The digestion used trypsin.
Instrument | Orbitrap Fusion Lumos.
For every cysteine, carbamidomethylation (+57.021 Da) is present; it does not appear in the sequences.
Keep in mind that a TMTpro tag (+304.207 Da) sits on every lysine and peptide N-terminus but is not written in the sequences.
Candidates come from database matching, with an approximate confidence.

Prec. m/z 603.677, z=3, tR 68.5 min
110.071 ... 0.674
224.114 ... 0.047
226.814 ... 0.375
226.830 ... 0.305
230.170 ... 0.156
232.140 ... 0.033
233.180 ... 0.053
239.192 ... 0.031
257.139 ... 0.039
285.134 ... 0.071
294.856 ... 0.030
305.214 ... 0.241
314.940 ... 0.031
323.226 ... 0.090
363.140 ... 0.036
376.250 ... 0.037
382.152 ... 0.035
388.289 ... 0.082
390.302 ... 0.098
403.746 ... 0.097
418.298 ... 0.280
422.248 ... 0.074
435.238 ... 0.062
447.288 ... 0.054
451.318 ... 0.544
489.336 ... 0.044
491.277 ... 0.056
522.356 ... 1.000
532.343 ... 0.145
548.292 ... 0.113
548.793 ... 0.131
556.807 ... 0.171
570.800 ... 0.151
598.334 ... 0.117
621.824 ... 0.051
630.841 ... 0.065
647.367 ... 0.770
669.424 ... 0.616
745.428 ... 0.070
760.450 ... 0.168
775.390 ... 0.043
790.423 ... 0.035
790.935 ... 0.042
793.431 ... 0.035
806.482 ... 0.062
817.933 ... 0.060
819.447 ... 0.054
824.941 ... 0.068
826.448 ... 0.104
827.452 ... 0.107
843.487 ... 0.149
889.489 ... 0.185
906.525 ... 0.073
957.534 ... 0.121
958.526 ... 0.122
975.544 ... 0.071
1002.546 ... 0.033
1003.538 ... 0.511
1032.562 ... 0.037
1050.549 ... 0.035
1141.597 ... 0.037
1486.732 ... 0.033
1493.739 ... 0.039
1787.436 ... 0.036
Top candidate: INDLT(+27.99)NHFAK [probable, 90%]
Modifications: formylation on T5; Calculated mass: 1808.0078 Da; Explained intensity: 61%; Organism: Bdellovibrio bacteriovorus
Fragment ions:
- H immonium, 110.071
- internal HF-CO, 257.139
- internal HF, 285.134
- tag ion, 305.214
- a1, 390.302
- y4²⁺, 403.746
- b1, 418.298
- y1, 451.318
- y2, 522.356
- b2, 532.343
- b7²⁺, 570.800
- b3, 647.367
- y3, 669.424
- b4, 760.450
- y4, 806.482
- b5, 889.489
- a6, 975.544
- b6, 1003.538